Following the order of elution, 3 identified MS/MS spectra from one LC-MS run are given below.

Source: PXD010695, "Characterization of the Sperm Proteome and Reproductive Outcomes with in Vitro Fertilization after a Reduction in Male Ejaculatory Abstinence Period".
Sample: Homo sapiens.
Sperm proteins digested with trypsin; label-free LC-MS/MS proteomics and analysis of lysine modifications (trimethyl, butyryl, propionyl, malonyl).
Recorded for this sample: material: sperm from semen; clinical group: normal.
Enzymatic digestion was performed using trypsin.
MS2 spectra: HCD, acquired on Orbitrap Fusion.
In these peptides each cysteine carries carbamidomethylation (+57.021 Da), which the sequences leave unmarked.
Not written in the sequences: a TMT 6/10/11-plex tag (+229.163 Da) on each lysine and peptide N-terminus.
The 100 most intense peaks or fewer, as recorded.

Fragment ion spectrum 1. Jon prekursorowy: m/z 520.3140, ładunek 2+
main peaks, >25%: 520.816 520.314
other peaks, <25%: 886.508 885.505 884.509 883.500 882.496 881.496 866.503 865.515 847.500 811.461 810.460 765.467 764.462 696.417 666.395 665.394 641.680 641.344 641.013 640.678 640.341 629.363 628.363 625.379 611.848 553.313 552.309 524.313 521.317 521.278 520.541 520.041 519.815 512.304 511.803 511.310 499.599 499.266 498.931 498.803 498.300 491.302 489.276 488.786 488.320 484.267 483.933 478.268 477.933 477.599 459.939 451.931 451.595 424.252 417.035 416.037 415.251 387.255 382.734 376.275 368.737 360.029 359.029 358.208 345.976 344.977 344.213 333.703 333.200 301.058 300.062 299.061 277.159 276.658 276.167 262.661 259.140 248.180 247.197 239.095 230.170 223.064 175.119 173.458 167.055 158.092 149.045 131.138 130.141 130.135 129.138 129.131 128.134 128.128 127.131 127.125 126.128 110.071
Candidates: {"NAHLVTR": 0.99}
Monoisotopic mass: 1038.6137 Da; Species: Homo sapiens
Explained peaks:
mz,ion
110.071,immonium H
126.128,reporter ion
127.125,reporter ion
127.131,reporter ion
128.128,reporter ion
128.134,reporter ion
129.131,reporter ion
129.138,reporter ion
130.135,reporter ion
130.141,reporter ion
131.138,reporter ion
158.092,y1-17
175.119,y1
230.170,whole tag
259.140,y2-17
276.167,y2
333.200,b4^2+
333.703,b4^2+ 13C
344.213,b1
358.208,y3-17
382.734,b5^2+
387.255,a2
415.251,b2
424.252,b6-18^2+
488.320,y4
511.310,precursor-18^2+
511.803,precursor-17^2+
512.304,precursor-17^2+ 13C
520.314,precursor^2+
520.816,precursor^2+ 13C
521.317,precursor^2+ 13C2
524.313,a3
552.309,b3
553.313,b3 13C
625.379,y5
665.394,b4
666.395,b4 13C
696.417,y6
764.462,b5
765.467,b5 13C
847.500,b6-18
865.515,b6

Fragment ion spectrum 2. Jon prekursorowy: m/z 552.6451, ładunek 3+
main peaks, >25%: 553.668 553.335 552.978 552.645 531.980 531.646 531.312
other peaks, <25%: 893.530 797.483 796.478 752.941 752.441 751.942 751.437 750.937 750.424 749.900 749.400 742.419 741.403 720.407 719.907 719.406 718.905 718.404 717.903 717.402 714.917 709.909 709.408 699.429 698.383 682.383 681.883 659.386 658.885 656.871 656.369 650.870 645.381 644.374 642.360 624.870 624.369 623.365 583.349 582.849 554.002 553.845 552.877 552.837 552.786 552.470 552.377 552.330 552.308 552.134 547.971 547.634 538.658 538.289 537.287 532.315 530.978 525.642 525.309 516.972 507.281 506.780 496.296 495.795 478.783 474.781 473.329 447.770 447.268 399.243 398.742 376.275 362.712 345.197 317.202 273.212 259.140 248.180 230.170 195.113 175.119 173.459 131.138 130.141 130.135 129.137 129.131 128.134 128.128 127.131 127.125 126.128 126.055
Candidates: {"DM[Oxidation]YKPLSATR": 0.90}
Monoisotopic mass: 1654.9118 Da; Species: Homo sapiens
Explained peaks:
mz,ion
126.128,reporter ion
127.125,reporter ion
127.131,reporter ion
128.128,reporter ion
128.134,reporter ion
129.131,reporter ion
129.137,reporter ion
130.135,reporter ion
130.141,reporter ion
131.138,reporter ion
175.119,y1
230.170,whole tag
259.140,y2-17
317.202,a1
345.197,b1
506.780,b4^2+
507.281,b4^2+ 13C
531.312,precursor-64^3+
531.646,precursor-64^3+ 13C
531.980,precursor-64^3+ 13C2
532.315,precursor-64^3+ 13C3
552.645,precursor^3+
582.849,y8^2+
583.349,y8^2+ 13C
624.369,y9-64^2+
624.870,y9-64^2+ 13C
644.374,y6
645.381,y6 13C
656.369,y9^2+
656.871,y9^2+ 13C
681.883,b8-18^2+
682.383,b8-18^2+ 13C
741.403,b9^2+

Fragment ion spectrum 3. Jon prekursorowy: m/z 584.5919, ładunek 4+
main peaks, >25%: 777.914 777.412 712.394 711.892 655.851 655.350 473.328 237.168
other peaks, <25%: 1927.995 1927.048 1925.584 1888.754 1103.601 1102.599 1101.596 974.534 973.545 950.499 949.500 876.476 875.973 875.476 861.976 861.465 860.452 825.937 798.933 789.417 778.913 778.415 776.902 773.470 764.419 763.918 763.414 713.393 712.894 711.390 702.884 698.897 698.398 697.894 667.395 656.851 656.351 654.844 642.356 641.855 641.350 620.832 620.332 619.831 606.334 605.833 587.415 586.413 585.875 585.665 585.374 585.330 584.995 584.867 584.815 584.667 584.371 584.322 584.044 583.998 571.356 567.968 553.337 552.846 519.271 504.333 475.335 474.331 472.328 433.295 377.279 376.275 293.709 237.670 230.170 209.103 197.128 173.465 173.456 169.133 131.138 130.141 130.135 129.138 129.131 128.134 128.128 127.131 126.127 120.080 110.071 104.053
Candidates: {"MWEIAIQHALMPVIPK": 0.99}
Monoisotopic mass: 2334.3362 Da; Species: Homo sapiens
Explained peaks:
mz,ion
104.053,immonium M
110.071,immonium H
126.127,reporter ion
127.131,reporter ion
128.128,reporter ion
128.134,reporter ion
129.131,reporter ion
129.138,reporter ion
130.135,reporter ion
130.141,reporter ion
131.138,reporter ion
169.133,internal-PV-28
197.128,internal-PV
209.103,internal-HA
230.170,whole tag
237.168,y2^2+
237.670,y2^2+ 13C
293.709,y3^2+
376.275,y1
377.279,y1 13C
473.328,y2
474.331,y2 13C
475.335,y2 13C2
586.413,y3
587.415,y3 13C
619.831,b8^2+
620.332,b8^2+ 13C
620.832,b8^2+ 13C2
655.350,b9^2+
655.851,b9^2+ 13C
656.351,b9^2+ 13C2
656.851,b9^2+ 13C3
702.884,b10-18^2+
711.892,b10^2+
712.394,b10^2+ 13C
712.894,b10^2+ 13C2
713.393,b10^2+ 13C3
777.412,b11^2+
777.914,b11^2+ 13C
778.415,b11^2+ 13C2
778.913,b11^2+ 13C3
789.417,b4
825.937,b12^2+
860.452,b5
875.476,b13^2+
875.973,b13^2+ 13C
876.476,b13^2+ 13C2
973.545,b6
1101.596,b7
1102.599,b7 13C
1103.601,b7 13C2